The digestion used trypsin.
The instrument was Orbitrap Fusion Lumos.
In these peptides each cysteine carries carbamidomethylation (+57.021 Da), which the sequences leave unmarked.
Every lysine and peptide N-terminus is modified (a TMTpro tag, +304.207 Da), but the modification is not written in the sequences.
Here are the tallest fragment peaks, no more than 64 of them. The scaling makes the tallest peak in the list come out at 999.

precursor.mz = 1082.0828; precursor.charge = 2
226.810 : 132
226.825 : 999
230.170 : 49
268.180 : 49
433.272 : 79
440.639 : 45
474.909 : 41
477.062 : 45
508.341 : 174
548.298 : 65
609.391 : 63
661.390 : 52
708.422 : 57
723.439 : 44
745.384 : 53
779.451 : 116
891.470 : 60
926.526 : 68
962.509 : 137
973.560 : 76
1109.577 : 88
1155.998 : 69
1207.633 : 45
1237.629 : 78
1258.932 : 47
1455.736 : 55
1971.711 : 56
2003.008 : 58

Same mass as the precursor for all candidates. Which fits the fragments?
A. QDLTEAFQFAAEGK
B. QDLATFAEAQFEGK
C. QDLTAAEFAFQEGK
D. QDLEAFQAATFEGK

Select A (QDLTEAFQFAAEGK).

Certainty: 99%
Peak identities: 508.341 (y2) | 708.422 (y4) | 779.451 (y5) | 926.526 (y6) | 433.272 (b1) | 548.298 (b2) | 661.390 (b3) | 891.470 (b5) | 962.509 (b6) | 1109.577 (b7) | 1237.629 (b8) | 1455.736 (b10)